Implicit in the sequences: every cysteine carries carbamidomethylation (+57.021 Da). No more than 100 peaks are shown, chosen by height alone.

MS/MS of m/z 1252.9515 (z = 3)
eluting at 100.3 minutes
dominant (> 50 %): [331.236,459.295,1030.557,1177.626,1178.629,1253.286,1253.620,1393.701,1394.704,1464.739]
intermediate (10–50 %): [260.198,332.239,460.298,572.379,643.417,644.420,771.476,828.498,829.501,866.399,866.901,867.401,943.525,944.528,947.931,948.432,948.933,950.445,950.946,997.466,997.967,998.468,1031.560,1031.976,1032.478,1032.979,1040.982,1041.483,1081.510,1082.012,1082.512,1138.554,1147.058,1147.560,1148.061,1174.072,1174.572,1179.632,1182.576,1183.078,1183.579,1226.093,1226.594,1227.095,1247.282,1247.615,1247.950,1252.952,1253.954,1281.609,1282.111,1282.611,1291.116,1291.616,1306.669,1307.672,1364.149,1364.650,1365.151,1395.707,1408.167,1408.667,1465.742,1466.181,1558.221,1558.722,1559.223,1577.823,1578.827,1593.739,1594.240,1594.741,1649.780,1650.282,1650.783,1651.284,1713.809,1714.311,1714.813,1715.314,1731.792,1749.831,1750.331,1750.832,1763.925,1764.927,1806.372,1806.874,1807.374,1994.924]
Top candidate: SLCAFGGLDAVTHAMEAYVSVLASEFSDGQALQALK (confidence 0.99)
Modified residues: only the fixed ones
Theoretical neutral mass: 3755.8175 Da
Precursor error: +4.0 ppm
Bond coverage: 18 of 35
Protein match: Bifunctional aldehyde-alcohol dehydrogenase AdhE (adhE, P0A9Q8)
Protein's organism: Escherichia coli
Measured neutral mass: 3755.833 Da
Ion assignments:
m/z 260.198: y2+
m/z 331.236: y3+
m/z 332.239: y3+ iso1
m/z 459.295: y4+
m/z 460.298: y4+ iso1
m/z 572.379: y5+
m/z 643.417: y6+
m/z 644.420: y6+ iso1
m/z 771.476: y7+
m/z 828.498: y8+
m/z 829.501: y8+ iso1
m/z 866.399: b17++
m/z 866.901: b17++ iso1
m/z 867.401: b17++ iso2
m/z 943.525: y9+
m/z 944.528: y9+ iso1
m/z 947.931: b18++
m/z 948.432: b18++ iso1
m/z 948.933: b18++ iso2
m/z 997.466: b19++
m/z 997.967: b19++ iso1
m/z 998.468: b19++ iso2
m/z 1030.557: y10+
m/z 1031.560: y10+ iso1
m/z 1031.976: b20-H2O++
m/z 1032.478: b20-H2O++ iso1
m/z 1032.979: b20-H2O++ iso2
m/z 1040.982: b20++
m/z 1041.483: b20++ iso1
m/z 1081.510: b21-H2O++
m/z 1082.012: b21-H2O++ iso1
m/z 1082.512: b21-H2O++ iso2
m/z 1147.058: b22++
m/z 1147.560: b22++ iso1
m/z 1148.061: b22++ iso2
m/z 1177.626: y11+
m/z 1178.629: y11+ iso1
m/z 1179.632: y11+ iso2
m/z 1182.576: b23++
m/z 1183.078: b23++ iso1
m/z 1183.579: b23++ iso2
m/z 1226.093: b24++
m/z 1226.594: b24++ iso1
m/z 1227.095: b24++ iso2
m/z 1247.282: prec-NH3+++
m/z 1247.615: prec-NH3+++ iso1
m/z 1247.950: prec-NH3+++ iso2
m/z 1252.952: prec+++
m/z 1253.286: prec+++ iso1
m/z 1253.620: prec+++ iso2
m/z 1253.954: prec+++ iso3
m/z 1281.609: b25-H2O++
m/z 1282.111: b25-H2O++ iso1
m/z 1282.611: b25-H2O++ iso2
m/z 1306.669: y12+
m/z 1307.672: y12+ iso1
m/z 1364.149: b26++
m/z 1364.650: b26++ iso1
m/z 1365.151: b26++ iso2
m/z 1393.701: y13+
m/z 1394.704: y13+ iso1
m/z 1395.707: y13+ iso2
m/z 1464.739: y14+
m/z 1465.742: y14+ iso1
m/z 1577.823: y15+
m/z 1578.827: y15+ iso1
m/z 1649.780: b32++
m/z 1650.282: b32++ iso1
m/z 1650.783: b32++ iso2
m/z 1651.284: b32++ iso3
m/z 1713.809: b33++
m/z 1714.311: b33++ iso1
m/z 1714.813: b33++ iso2
m/z 1715.314: b33++ iso3
m/z 1731.792: b17+
m/z 1763.925: y17+
m/z 1764.927: y17+ iso1

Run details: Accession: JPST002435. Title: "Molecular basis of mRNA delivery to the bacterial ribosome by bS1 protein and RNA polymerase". Sampled organism(s): Escherichia coli. Sample conditions: fraction: peptide SEC fraction 5. The digest was prepared with trypsin. Fragment spectra were generated by HCD and measured on Orbitrap Fusion Lumos.